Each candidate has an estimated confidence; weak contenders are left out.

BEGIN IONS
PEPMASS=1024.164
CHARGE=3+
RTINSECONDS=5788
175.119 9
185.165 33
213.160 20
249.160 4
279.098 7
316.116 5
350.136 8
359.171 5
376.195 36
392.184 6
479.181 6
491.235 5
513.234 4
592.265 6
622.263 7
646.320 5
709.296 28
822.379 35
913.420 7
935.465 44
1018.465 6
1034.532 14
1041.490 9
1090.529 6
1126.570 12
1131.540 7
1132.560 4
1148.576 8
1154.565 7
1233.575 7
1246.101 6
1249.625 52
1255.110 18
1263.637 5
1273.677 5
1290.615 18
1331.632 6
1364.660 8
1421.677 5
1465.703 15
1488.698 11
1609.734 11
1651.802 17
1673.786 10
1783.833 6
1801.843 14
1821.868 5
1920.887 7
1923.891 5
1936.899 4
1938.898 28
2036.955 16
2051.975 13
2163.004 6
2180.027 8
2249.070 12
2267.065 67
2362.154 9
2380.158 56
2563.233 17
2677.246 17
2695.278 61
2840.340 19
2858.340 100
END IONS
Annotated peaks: none
Interpretation: no peptide assigned
Neutral mass: 3069.470 Da

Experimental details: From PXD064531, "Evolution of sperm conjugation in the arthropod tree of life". Sample conditions: organism: Cuerna striata; material: spermatostyles (pooled from several males); extract: SDS-PAGE gel slice, in-gel tryptic digest; fraction: gel slice 4. The protease here was trypsin. Instrument of acquisition: Orbitrap Fusion Lumos.